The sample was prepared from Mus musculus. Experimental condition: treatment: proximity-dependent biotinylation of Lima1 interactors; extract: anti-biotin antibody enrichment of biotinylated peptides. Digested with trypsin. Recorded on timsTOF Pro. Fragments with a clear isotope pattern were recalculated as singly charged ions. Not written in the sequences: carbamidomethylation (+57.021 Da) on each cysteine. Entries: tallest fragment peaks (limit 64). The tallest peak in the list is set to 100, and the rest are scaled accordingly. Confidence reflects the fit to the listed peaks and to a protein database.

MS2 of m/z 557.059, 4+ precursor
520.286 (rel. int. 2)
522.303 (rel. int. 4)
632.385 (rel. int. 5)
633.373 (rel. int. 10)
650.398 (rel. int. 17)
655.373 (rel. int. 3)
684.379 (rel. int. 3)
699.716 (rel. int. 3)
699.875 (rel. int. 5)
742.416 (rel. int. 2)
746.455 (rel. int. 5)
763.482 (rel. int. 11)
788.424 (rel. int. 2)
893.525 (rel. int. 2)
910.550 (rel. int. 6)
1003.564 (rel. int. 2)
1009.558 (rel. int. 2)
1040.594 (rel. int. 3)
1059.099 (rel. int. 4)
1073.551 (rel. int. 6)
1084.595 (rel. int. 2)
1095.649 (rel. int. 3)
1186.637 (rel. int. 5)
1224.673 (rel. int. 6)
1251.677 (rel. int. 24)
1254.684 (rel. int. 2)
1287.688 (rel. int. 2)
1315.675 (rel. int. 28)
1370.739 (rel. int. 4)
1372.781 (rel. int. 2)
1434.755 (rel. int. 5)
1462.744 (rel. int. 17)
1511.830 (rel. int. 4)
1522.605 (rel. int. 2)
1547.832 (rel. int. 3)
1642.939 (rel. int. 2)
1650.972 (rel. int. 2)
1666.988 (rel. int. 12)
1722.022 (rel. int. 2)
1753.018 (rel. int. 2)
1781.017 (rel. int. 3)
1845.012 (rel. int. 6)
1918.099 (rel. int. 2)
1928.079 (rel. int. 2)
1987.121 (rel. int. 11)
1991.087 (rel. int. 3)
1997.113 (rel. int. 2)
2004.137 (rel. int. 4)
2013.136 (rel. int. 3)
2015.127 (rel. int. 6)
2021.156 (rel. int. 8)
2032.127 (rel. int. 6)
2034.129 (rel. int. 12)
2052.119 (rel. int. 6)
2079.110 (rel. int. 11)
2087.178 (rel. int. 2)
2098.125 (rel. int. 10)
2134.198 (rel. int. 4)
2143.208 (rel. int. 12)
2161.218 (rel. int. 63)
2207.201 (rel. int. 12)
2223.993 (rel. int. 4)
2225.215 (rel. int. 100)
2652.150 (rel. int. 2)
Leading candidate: GM[Oxidation]SGRPTRTLIEFLLRFSK - 99%
Mods: oxidation on M2; Intensity explained: 55%; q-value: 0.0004; Neutral mass: 2224.207 Da; Order not shown by the fragments: S3-L10, L15-R16, F17-S18
Fragment ions:
520.286 (rel. int. 2) (y4-17)
522.303 (rel. int. 4) (?)
632.385 (rel. int. 5) (y5-18)
633.373 (rel. int. 10) (?)
650.398 (rel. int. 17) (y5)
655.373 (rel. int. 3) (?)
684.379 (rel. int. 3) (?)
699.716 (rel. int. 3) (?)
699.875 (rel. int. 5) (?)
742.416 (rel. int. 2) (?)
746.455 (rel. int. 5) (y6-17)
763.482 (rel. int. 11) (y6)
788.424 (rel. int. 2) (b14^2)
893.525 (rel. int. 2) (y7-17)
910.550 (rel. int. 6) (y7)
1003.564 (rel. int. 2) (?)
1009.558 (rel. int. 2) (b10-64)
1040.594 (rel. int. 3) (?)
1059.099 (rel. int. 4) (?)
1073.551 (rel. int. 6) (b10)
1084.595 (rel. int. 2) (y18^2)
1095.649 (rel. int. 3) (?)
1186.637 (rel. int. 5) (b11)
1224.673 (rel. int. 6) (?)
1251.677 (rel. int. 24) (b12-64)
1254.684 (rel. int. 2) (?)
1287.688 (rel. int. 2) (a12)
1315.675 (rel. int. 28) (b12)
1370.739 (rel. int. 4) (?)
1372.781 (rel. int. 2) (?)
1434.755 (rel. int. 5) (a13)
1462.744 (rel. int. 17) (b13)
1511.830 (rel. int. 4) (b14-64)
1522.605 (rel. int. 2) (?)
1547.832 (rel. int. 3) (?)
1642.939 (rel. int. 2) (?)
1650.972 (rel. int. 2) (?)
1666.988 (rel. int. 12) (?)
1722.022 (rel. int. 2) (?)
1753.018 (rel. int. 2) (?)
1781.017 (rel. int. 3) (b16-64)
1845.012 (rel. int. 6) (b16)
1918.099 (rel. int. 2) (?)
1928.079 (rel. int. 2) (b17-64)
1987.121 (rel. int. 11) (?)
1991.087 (rel. int. 3) (?)
1997.113 (rel. int. 2) (?)
2004.137 (rel. int. 4) (y17-17)
2013.136 (rel. int. 3) (?)
2015.127 (rel. int. 6) (b18-64)
2021.156 (rel. int. 8) (y17)
2032.127 (rel. int. 6) (?)
2034.129 (rel. int. 12) (?)
2052.119 (rel. int. 6) (?)
2079.110 (rel. int. 11) (b18)
2087.178 (rel. int. 2) (?)
2098.125 (rel. int. 10) (?)
2134.198 (rel. int. 4) (?)
2143.208 (rel. int. 12) (?)
2161.218 (rel. int. 63) (?)
2207.201 (rel. int. 12) (?)
2223.993 (rel. int. 4) (?)
2225.215 (rel. int. 100) (p)
2652.150 (rel. int. 2) (?)